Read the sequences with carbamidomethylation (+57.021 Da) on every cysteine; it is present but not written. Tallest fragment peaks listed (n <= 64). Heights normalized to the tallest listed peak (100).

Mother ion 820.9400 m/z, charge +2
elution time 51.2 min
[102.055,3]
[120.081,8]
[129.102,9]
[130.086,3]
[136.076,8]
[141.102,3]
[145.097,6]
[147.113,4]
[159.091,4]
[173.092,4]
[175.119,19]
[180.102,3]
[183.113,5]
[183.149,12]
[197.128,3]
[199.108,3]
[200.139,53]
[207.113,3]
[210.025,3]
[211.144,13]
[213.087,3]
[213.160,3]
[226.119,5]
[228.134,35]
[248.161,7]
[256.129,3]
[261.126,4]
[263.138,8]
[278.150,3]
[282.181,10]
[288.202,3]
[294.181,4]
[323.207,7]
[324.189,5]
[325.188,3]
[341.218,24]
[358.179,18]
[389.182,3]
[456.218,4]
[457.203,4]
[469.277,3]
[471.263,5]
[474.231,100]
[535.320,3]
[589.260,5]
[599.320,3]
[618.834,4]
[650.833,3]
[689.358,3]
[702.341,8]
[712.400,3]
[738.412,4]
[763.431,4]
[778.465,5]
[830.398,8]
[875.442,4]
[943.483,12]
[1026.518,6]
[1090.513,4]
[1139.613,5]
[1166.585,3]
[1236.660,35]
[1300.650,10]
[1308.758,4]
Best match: NLLPLM(+15.99)LQIDPSDR, 0.99
Calculated monoisotopic mass: 1639.8603 Da; Precursor error: +3.1 ppm; Intensity explained: 72%; Backbone bonds with an ion: 9 of 13; Protein: Serine/threonine kinase-like domain-containing protein STKLD1 (STKLD1, Q8NE28); Precursor neutral mass: 1639.865 Da
Peak annotations:
[102.055,3] unknown
[120.081,8] unknown
[129.102,9] unknown
[130.086,3] unknown
[136.076,8] unknown
[141.102,3] unknown
[145.097,6] unknown
[147.113,4] unknown
[159.091,4] unknown
[173.092,4] unknown
[175.119,19] y_1
[180.102,3] unknown
[183.113,5] unknown
[183.149,12] int. LP-CO
[197.128,3] unknown
[199.108,3] unknown
[200.139,53] a_2
[207.113,3] unknown
[210.025,3] unknown
[211.144,13] int. LP
[213.087,3] int. DP
[213.160,3] unknown
[226.119,5] unknown
[228.134,35] b_2
[248.161,7] unknown
[256.129,3] unknown
[261.126,4] int. LM(+15.99)
[263.138,8] unknown
[278.150,3] unknown
[282.181,10] unknown
[288.202,3] unknown
[294.181,4] unknown
[323.207,7] b_3-H2O
[324.189,5] b_3-NH3
[325.188,3] unknown
[341.218,24] b_3
[358.179,18] int. PLM(+15.99)
[389.182,3] int. M(+15.99)LQ
[456.218,4] y_4-H2O
[457.203,4] y_4-NH3
[469.277,3] unknown
[471.263,5] int. LPLM(+15.99)
[474.231,100] y_4
[535.320,3] unknown
[589.260,5] y_5
[599.320,3] int. PLM(+15.99)LQ
[618.834,4] y_11-CH4SO(2+)
[650.833,3] y_11(2+)
[689.358,3] unknown
[702.341,8] y_6
[712.400,3] unknown
[738.412,4] unknown
[763.431,4] unknown
[778.465,5] unknown
[830.398,8] y_7
[875.442,4] unknown
[943.483,12] y_8
[1026.518,6] y_9-CH4SO
[1090.513,4] y_9
[1139.613,5] unknown
[1166.585,3] unknown
[1236.660,35] y_11-CH4SO
[1300.650,10] y_11
[1308.758,4] unknown

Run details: The sample was taken from Homo sapiens. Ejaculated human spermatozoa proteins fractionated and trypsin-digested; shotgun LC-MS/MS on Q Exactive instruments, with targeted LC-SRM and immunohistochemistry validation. Sample details: material: ejaculated spermatozoa. Enzymatic digestion was performed using trypsin. These are HCD spectra.